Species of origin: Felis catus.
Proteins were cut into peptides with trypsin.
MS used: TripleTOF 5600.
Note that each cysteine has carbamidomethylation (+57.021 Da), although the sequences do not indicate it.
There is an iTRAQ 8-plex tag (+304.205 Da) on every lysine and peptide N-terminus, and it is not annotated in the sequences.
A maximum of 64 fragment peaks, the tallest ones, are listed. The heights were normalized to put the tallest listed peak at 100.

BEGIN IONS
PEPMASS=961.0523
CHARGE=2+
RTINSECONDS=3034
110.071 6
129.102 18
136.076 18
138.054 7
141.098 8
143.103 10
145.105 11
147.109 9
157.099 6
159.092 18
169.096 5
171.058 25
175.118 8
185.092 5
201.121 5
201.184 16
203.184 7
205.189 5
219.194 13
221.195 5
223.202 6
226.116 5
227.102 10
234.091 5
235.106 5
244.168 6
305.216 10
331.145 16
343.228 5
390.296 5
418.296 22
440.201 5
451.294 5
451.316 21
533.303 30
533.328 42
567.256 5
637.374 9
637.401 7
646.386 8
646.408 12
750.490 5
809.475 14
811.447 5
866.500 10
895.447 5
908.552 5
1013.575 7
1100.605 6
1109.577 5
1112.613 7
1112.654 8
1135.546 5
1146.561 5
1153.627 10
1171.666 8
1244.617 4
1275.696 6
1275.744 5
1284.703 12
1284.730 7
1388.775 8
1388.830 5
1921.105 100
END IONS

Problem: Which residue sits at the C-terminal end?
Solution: Lysine [K].

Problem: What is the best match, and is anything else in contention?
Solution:
1) IDIYGFSALWK [very high, 99%]

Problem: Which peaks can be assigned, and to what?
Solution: [(451.316, "y1 +K"), (637.401, "y2 +W"), (750.490, "y3 +L"), (908.552, "y5 +SA"), (1112.654, "y7 +GF"), (1275.696, "y8 +Y"), (1388.775, "y9 +I"), (418.296, "b1 +I"), (533.328, "b2 +D"), (646.408, "b3 +I"), (809.475, "b4 +Y"), (866.500, "b5 +G"), (1013.575, "b6 +F"), (1100.605, "b7 +S"), (1284.703, "b9 +AL"), (1153.627, "b8-H2O"), (390.296, "a1"), (1921.105, "precursor"), (136.076, "imm. Y"), (159.092, "imm. W"), (305.216, "whole tag")]